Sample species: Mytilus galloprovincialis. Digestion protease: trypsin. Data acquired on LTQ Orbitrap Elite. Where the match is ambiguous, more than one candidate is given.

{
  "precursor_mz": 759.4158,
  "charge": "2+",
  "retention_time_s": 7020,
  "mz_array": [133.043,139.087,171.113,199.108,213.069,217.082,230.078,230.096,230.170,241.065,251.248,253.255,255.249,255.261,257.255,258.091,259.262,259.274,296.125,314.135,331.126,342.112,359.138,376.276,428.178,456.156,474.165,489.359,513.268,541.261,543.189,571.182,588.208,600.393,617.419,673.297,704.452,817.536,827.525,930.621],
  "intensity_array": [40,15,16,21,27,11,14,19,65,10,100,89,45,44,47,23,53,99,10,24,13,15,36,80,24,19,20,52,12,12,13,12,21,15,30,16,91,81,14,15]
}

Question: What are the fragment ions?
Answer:
376.28 y1 +K[TMT6plex]
489.36 y2 +I
617.42 y3 +Q
704.45 y4 +S
817.54 y5 +L
930.62 y6 +I
258.09 b2 +C[Carbamidomethyl]P
359.14 b3 +T
474.17 b4 +D
588.21 b5 +N
600.39 y3-NH3
456.16 b4-H2O
571.18 b5-NH3
133.04 a1
230.10 a2
171.11 int. PT-CO
199.11 int. PT
217.08 int. TD
230.08 int. DN
296.13 int. PTD-H2O
314.14 int. PTD
331.13 int. TDN
428.18 int. PTDN
541.26 int. PTDNI
230.17 whole tag

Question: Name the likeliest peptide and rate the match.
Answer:
1. C[Carbamidomethyl]PTDNILSQIK[TMT6plex] | confident, 99%

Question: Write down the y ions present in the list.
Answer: y1, y2, y3, y4, y5 and y6.

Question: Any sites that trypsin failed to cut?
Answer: Count: 0.

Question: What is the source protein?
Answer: Vitellogenin domain-containing protein (MGAL_10B068583, A0A8B6DJL7), residues 438 to 448.